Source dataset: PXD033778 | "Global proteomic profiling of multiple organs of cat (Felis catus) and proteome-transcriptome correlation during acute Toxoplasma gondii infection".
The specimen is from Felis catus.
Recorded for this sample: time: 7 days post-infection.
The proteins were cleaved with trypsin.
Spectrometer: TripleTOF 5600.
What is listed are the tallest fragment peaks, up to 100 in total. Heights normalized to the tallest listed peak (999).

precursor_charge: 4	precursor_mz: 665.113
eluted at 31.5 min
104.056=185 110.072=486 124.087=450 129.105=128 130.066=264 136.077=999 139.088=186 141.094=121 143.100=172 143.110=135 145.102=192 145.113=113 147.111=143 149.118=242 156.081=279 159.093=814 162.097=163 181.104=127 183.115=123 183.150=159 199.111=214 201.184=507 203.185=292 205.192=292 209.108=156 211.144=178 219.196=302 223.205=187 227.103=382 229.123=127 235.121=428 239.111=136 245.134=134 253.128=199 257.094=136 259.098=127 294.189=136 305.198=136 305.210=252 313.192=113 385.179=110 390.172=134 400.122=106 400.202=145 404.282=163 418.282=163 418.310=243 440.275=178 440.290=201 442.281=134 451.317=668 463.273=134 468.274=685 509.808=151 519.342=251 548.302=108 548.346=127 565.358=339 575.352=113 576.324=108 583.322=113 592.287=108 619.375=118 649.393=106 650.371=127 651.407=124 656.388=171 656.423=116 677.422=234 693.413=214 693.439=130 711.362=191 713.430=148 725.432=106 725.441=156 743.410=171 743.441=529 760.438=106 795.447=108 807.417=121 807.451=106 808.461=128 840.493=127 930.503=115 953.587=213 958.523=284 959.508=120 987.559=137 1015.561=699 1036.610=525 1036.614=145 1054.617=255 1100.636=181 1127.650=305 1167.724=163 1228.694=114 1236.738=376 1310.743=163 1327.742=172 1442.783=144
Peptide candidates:
  (+304.21)-ITHSPLTIC(+57.02)FPEYTGANK(+304.21) (prob. 0.99)
Cleavages seen: 10 of 17 | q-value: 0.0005 | Source protein: Guanine nucleotide-binding protein G(i) subunit alpha-2 (GNAI2, A0ABI8ARD0) | Precursor neutral mass: 2656.423 Da
Fragment ions:
Imm-Y	136.077
y1	451.317
b4	743.441
b7-H2O	1036.610
Imm-H	110.072
y2	565.358
b7	1054.617
b2	519.342
y4	693.413
b6	953.587
b9	1327.742
b8	1167.724
b5	840.493
y3-NH3	619.375
b8-H2O 2+	575.352
y8-H2O 2+	583.322
b4-H2O	725.432